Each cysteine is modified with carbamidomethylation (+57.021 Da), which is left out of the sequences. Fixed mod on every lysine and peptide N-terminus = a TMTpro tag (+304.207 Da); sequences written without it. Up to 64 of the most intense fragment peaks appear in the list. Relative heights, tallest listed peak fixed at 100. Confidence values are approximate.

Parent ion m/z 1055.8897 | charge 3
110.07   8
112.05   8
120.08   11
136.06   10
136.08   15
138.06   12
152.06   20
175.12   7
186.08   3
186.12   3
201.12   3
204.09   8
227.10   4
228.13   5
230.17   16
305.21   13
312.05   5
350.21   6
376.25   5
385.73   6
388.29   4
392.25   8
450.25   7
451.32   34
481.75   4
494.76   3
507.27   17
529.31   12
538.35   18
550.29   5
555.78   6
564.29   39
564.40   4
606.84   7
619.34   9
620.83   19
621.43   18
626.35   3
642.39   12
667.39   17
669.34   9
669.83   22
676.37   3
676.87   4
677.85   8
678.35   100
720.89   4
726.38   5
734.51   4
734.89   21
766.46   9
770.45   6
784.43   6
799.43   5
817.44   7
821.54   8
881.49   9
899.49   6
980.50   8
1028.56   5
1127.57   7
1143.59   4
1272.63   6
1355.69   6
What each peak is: imm(H) (110.07), imm(F) (120.08), internal-NI (228.13), intact tag (305.21), b4 2+ (350.21), b5 2+ (385.73), b1 (392.25), b6 2+ (450.25), y1 (451.32), b7 2+ (507.27), b2 (529.31), y2 (538.35), b8-NH3 2+ (555.78), b8 2+ (564.29), b9 2+ (620.83), b3 (642.39), y3 (667.39), b10-H2O 2+ (669.34), b10-NH3 2+ (669.83), b10 2+ (678.35), b11-NH3 2+ (726.38), b11 2+ (734.89), y4 (766.46), b5 (770.45), b12 2+ (784.43), y5 (881.49), b6 (899.49), y6 (1028.56), b8 (1127.57), y7 (1143.59), y8 (1272.63), b10 (1355.69)
Suggested sequence: SHLGAENNIDLVLNVEDFDVESK 0.99
Calculated monoisotopic mass: 3164.6487 Da; Precursor error: -0.4 ppm; Share of listed intensity explained: 67%; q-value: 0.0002; From protein: Lipid scramblase CLPTM1L (CLPTM1L, Q96KA5); Residues: 63-85; Measured neutral mass: 3164.647 Da

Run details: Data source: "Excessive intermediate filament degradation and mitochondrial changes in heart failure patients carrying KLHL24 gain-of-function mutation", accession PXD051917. Origin (species): Homo sapiens. The digestion used trypsin. Spectra were recorded on Orbitrap Exploris 480 using HCD fragmentation.